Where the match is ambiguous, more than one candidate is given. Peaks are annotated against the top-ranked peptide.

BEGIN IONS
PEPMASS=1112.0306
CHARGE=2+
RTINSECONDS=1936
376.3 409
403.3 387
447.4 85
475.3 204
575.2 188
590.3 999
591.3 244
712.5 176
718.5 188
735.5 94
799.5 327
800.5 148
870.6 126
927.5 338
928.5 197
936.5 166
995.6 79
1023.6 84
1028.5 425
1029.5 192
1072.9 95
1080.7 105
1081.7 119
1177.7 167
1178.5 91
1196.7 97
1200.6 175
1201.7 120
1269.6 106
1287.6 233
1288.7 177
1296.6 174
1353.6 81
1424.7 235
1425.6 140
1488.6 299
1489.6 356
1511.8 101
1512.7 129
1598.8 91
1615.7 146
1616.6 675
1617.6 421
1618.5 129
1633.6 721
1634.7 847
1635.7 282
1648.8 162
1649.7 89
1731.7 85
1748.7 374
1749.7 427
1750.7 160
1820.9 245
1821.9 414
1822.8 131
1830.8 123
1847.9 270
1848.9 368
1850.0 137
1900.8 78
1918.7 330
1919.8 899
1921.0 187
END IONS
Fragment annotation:
* 376.3 = b1+
* 403.3 = y3+
* 447.4 = a2+
* 475.3 = b2+
* 575.2 = y5+
* 590.3 = b3+
* 591.3 = b3+ iso1
* 712.5 = y6+
* 718.5 = b4+
* 799.5 = y7+
* 800.5 = y7+ iso1
* 870.6 = y8+
* 927.5 = y9+
* 928.5 = y9+ iso1
* 936.5 = b5+
* 995.6 = a6+
* 1023.6 = b6+
* 1028.5 = y10+
* 1029.5 = y10+ iso1
* 1177.7 = b8-H2O+
* 1200.6 = y12+
* 1201.7 = y12+ iso1
* 1269.6 = y13-H2O+
* 1287.6 = y13+
* 1288.7 = y13+ iso1
* 1296.6 = b9+
* 1353.6 = b10+
* 1424.7 = b11+
* 1425.6 = b11+ iso1
* 1488.6 = y14-NH3+
* 1511.8 = b12+
* 1615.7 = y15-H2O+
* 1633.6 = y15+
* 1634.7 = y15+ iso1
* 1648.8 = b13+
* 1649.7 = b13+ iso1
* 1731.7 = y16-NH3+
* 1748.7 = y16+
* 1749.7 = y16+ iso1
* 1820.9 = b15+
* 1830.8 = y17-NH3+
* 1847.9 = y17+
* 1848.9 = y17+ iso1
* 1919.8 = b16+
* 1921.0 = b16+ iso1
Sequences that fit:
1. (+304.21)-AVDQW(+31.99)STATGASHGDVER: 0.90
Intensity explained: 75%; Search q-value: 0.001; Neutral mass: 2222.047 Da

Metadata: Species: Rattus rattus. Conditions of this sample: material: INS-1E insulinoma cells; strain: INS-1E. Protease: trypsin. Spectra from LTQ Orbitrap Velos, fragmentation method CID. Fragments were measured at unit resolution, so match them within 0.5 m/z.